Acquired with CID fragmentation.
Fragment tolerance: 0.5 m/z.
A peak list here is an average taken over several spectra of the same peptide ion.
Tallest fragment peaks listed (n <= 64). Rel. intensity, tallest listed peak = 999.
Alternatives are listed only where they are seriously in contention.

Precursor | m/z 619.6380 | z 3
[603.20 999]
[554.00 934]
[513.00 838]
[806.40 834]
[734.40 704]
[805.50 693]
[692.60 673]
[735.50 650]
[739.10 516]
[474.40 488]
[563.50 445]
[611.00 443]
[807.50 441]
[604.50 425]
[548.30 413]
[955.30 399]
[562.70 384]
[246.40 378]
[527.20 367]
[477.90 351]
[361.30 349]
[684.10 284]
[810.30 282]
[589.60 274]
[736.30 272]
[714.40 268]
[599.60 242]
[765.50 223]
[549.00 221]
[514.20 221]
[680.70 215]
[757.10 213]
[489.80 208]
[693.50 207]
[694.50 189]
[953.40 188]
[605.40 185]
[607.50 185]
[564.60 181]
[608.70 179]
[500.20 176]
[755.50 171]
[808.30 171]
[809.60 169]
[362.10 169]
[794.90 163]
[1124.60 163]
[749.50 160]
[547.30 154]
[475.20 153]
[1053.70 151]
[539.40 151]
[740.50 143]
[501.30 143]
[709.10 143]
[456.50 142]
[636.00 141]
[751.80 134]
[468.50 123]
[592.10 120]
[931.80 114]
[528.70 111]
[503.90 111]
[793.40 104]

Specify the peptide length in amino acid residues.
The peptide has 17 residues.

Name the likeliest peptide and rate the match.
{"TVHLIGGC(+57.02)DVAMELDAR": "confident"}

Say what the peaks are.
246.40 y2 +AR; 361.30 y3 +D; 474.40 y4 +L; 734.40 y6 +ME; 805.50 y7 +A; 527.20 b10^2+; 562.70 b11^2+ +A; 692.60 b13^2+ +ME; 806.40 b15^2+ +LD; 468.50 b9-H2O^2+; 475.20 y4 isotope

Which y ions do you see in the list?
y2, y3, y4, y6 and y7.